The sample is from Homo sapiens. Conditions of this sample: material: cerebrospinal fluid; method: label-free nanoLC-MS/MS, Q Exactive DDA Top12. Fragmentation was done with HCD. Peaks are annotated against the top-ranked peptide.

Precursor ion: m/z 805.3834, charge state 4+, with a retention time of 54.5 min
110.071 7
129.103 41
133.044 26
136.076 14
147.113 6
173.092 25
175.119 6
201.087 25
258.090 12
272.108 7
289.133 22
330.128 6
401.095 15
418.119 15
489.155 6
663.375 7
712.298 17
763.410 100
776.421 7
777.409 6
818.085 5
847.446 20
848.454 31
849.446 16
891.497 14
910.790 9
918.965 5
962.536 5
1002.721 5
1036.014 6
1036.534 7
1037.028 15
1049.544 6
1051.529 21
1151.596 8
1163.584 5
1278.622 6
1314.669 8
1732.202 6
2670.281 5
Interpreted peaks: 175.119 y1, 763.410 y7, 891.497 y8, 1051.529 y9, 918.965 y16 2+, 1036.014 y18 2+, 258.090 b2, 418.119 b3, 489.155 b4, 133.044 a1, 289.133 int C[Carbamidomethyl]K, 110.071 imm H, 136.076 imm Y
Peptide: C[Carbamidomethyl]PC[Carbamidomethyl]ASGLLC[Carbamidomethyl]QPHSHSLVYVC[Carbamidomethyl]KPTFVGSR at M+1 (confidence 85%)
Molecular formula: C138H217N41O40S4 | Theoretical neutral mass: 3216.5089 Da | Explained intensity: 44% | Taxon: Homo sapiens | Order taken from the database: C1-P2, S5-Q10, P11-H12, S13-V19, P22-S27